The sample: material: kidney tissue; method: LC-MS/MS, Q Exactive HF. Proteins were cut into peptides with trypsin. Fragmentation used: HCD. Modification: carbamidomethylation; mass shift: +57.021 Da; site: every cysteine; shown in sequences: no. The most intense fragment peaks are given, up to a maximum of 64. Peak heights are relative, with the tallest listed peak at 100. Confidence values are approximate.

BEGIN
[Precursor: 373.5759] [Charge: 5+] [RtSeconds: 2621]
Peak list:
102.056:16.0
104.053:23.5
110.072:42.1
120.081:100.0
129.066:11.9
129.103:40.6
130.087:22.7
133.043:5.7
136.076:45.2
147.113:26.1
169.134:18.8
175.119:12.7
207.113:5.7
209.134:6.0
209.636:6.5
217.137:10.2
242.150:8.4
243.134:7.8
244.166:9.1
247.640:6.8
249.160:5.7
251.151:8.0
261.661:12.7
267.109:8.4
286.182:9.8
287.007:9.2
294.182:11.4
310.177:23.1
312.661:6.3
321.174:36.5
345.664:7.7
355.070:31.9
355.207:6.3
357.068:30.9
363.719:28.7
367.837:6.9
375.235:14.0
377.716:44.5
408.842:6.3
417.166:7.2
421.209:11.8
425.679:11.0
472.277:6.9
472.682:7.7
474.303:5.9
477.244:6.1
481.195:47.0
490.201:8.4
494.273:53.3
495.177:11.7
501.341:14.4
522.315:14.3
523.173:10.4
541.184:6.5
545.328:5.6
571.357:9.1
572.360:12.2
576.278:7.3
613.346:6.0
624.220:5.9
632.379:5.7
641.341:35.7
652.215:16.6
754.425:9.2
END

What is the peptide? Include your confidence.
KDLHFLMECNHEYK (confidence 99%)

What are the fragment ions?
m/z 147.113: y1
m/z 310.177: y2
m/z 576.278: y4
m/z 345.664: y5++
m/z 425.679: y6++
m/z 490.201: y7++
m/z 494.273: b4
m/z 247.640: b4++
m/z 641.341: b5
m/z 321.174: b5++
m/z 754.425: b6
m/z 377.716: b6++
m/z 129.103: y1-H2O
m/z 130.087: y1-NH3
m/z 421.209: y3-H2O
m/z 417.166: y6-NH3++
m/z 481.195: y7-H2O++
m/z 477.244: b4-NH3
m/z 312.661: b5-NH3++
m/z 613.346: a5
m/z 251.151: LH internal
m/z 267.109: HE internal
m/z 541.184: ECNH internal
m/z 102.056: imm(E)
m/z 104.053: imm(M)
m/z 110.072: imm(H)
m/z 120.081: imm(F)
m/z 133.043: imm(C(cam))
m/z 136.076: imm(Y)

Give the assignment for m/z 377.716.
m/z 377.716 is b6++: the first 6 residues (KDLHFL), charge 2+.

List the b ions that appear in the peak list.
b4, b5 and b6.